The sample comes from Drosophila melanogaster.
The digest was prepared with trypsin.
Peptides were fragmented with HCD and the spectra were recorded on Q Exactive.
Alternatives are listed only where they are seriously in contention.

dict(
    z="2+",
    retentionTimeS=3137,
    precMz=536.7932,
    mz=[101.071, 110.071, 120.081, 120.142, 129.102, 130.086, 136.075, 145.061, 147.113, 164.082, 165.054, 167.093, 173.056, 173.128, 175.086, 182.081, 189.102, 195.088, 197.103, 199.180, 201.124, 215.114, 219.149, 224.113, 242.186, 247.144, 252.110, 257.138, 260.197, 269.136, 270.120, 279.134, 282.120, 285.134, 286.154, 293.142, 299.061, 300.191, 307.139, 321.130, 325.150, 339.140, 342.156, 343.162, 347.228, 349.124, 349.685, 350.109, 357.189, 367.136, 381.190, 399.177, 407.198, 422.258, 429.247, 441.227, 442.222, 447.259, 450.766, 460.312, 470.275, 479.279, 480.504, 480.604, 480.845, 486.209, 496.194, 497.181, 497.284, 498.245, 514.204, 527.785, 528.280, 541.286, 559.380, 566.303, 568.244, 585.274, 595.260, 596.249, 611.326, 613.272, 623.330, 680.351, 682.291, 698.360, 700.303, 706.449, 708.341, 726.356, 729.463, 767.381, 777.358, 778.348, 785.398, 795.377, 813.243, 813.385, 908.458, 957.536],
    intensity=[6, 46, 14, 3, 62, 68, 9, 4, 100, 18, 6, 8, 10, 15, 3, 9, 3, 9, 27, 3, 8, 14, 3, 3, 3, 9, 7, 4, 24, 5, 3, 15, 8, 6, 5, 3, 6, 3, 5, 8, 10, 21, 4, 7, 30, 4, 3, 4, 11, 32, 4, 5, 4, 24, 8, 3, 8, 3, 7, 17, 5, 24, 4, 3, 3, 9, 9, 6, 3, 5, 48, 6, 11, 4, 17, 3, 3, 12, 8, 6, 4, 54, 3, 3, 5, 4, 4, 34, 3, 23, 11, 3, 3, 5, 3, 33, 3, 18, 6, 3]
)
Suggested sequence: N[Deamidated]GGHFVISIK, secure, 99%
PTMs: deamidation on N1 | Chemical formula: C49H77N13O14 | Precursor mass error: +0.5 ppm | Matched intensity: 76% | Backbone bonds with an ion: 9 of 9 | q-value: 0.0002 | Order taken from the database: none
Ions assigned: immonium H at 110.071 | immonium F at 120.081 | y1-18 at 129.102 | y1-17 at 130.086 | a2 at 145.061 | y1 at 147.113 | int(GH-28) at 167.093 | b2 at 173.056 | int(IS-28) at 173.128 | int(GH) at 195.088 | int(IS) at 201.124 | int(FV-28) at 219.149 | y2-18 at 242.186 | int(FV) at 247.144 | int(GGH) at 252.110 | int(HF-28) at 257.138 | y2 at 260.197 | int(HF) at 285.134 | int(VIS) at 300.191 | b6^2+ at 307.139 | a4 at 339.140 | int(GHF) at 342.156 | y3 at 347.228 | b4-18 at 349.124 | b4-17 at 350.109 | b4 at 367.136 | int(GGHF) at 399.177 | b8^2+ at 407.198 | y7^2+ at 422.258 | int(GHFV) at 441.227 | int(FVIS) at 447.259 | y8^2+ at 450.766 | y4 at 460.312 | y9-18^2+ at 470.275 | y9^2+ at 479.279 | a5 at 486.209 | b5-18 at 496.194 | b5-17 at 497.181 | int(HFVI) at 497.284 | b5 at 514.204 | parent-18^2+ at 527.785 | parent-17^2+ at 528.280 | y5 at 559.380 | a6 at 585.274 | b6-18 at 595.260 | b6-17 at 596.249 | b6 at 613.272 | a7 at 698.360 | y6 at 706.449 | b7-18 at 708.341 | b7 at 726.356 | a8 at 785.398 | b8-18 at 795.377 | b8 at 813.385 | b9-18 at 908.458